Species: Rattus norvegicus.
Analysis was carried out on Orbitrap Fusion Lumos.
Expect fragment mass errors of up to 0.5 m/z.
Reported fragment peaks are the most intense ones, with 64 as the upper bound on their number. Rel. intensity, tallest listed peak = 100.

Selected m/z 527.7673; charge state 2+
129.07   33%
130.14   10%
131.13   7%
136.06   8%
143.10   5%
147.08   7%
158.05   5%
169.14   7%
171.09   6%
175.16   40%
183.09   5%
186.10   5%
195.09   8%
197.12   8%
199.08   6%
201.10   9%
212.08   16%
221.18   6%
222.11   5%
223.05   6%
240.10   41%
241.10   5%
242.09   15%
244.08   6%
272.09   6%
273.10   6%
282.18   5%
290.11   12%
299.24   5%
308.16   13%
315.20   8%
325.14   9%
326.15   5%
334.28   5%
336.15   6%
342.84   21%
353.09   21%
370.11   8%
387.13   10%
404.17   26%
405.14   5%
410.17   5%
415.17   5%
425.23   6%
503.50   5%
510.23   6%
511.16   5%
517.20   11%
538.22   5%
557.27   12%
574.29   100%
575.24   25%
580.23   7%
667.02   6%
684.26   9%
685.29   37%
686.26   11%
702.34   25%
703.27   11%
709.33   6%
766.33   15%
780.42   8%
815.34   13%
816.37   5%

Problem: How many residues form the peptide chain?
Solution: It contains 9 residues.

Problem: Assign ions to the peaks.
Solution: y1 175.16; y2 290.11; y3 404.17; y4 517.20; y5 574.29; y6 702.34; y7 815.34; b2 240.10; b3 353.09; b5 538.22; y1-NH3 158.05; y2-H2O 272.09; y2-NH3 273.10; y3-NH3 387.13; y5-NH3 557.27; y6-NH3 685.29; y6-H2O++ 342.84; b2-NH3 223.05; b3-NH3 336.15; a2 212.08; a3 325.14; a5 510.23; y3 M+1 405.14; y5 M+1 575.24; y6-NH3 M+1 686.26; y6 M+1 703.27; y7 M+1 816.37

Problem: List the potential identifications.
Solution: (-h2o)-EQLQGLNDR
Confidence in the match: secure

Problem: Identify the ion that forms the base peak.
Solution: Peak m/z 574.29 -> y5: the last 5 residues (GLNDR), charge 1+.

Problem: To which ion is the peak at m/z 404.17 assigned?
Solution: m/z 404.17 is y3: the last 3 residues (NDR), charge 1+.

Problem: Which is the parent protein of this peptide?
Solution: Alpha-internexin (Ina, P23565), residues 96 to 104 (shared; other genes: 1).

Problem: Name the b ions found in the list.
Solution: b2, b3 and b5.